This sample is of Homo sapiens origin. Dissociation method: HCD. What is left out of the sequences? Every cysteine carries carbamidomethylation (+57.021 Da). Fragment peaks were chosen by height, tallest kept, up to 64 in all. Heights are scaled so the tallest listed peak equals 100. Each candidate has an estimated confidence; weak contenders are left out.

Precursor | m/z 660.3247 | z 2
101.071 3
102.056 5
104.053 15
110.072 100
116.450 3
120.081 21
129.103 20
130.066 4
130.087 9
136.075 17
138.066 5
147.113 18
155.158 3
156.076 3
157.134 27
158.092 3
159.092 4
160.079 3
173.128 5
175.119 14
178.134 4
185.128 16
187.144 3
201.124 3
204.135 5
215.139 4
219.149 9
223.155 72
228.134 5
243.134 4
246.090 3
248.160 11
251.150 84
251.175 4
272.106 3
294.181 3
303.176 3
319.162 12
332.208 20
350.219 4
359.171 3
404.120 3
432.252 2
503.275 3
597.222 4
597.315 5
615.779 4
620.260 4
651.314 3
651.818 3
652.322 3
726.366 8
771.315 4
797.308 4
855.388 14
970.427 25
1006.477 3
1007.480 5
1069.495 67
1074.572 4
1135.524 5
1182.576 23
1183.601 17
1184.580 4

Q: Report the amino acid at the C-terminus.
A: R, that is, arginine.

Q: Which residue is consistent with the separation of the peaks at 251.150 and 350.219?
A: Spacing 99.069 -> valine (V), residue mass 99.068.

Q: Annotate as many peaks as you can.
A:
101.071	imm. Q
102.056	imm. E
110.072	imm. H
120.081	imm. F
158.092	y1-NH3
175.119	y1
223.155	a2
251.150	b2
303.176	y2
332.208	b3-H2O
350.219	b3
597.315	y4
651.314	precursor-H2O^2+
651.818	precursor-H2O^2+ isotope
652.322	precursor-H2O^2+ 2nd isotope
970.427	y7
1069.495	y8
1182.576	y9

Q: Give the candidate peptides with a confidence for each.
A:
- HLVDEEFFQR (99%)

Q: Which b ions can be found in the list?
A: b2 and b3.

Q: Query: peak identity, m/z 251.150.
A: The signal at m/z 251.150 is annotated b2: the first 2 residues (HL), charge 1+.